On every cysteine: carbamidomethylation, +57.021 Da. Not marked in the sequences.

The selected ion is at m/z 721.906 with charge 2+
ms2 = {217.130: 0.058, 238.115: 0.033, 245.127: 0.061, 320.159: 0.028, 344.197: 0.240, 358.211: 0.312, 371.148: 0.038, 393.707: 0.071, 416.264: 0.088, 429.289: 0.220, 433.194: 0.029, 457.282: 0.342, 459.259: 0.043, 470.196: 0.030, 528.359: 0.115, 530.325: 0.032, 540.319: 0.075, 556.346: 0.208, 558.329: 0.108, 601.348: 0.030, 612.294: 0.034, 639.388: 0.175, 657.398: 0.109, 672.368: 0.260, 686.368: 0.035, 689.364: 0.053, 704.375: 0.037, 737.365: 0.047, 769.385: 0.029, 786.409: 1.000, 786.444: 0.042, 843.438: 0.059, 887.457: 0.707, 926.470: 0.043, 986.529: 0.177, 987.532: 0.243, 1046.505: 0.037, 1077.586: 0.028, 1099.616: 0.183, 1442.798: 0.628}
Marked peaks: int(PF) 245.13, b3 344.20, int(PFL) 358.21, y7^2+ 393.71, y3 416.26, a4 429.29, b4 457.28, b5 556.35, int(PFLVT) 558.33, b6-18 639.39, b6 657.40, y12^2+ 672.37, y6 689.36, y7-17 769.39, y7 786.41, y8 887.46, y9 986.53, y10 1099.62, prec 1442.80
Proposed peptides:
1. VPFLVTPGSEQIR (confidence 0.99)
Modifications: none
Elemental formula: C66H107N17O19
Monoisotopic mass: 1441.7929 Da
From protein: Aconitase-ribosomal protein bL21m fusion protein (aco2, Q9P7D4)
Species: Schizosaccharomyces pombe
Precursor neutral mass: 1441.797 Da

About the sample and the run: Taxonomy: Schizosaccharomyces pombe 927. Proteolytic enzyme: trypsin. The instrument was timsTOF Pro.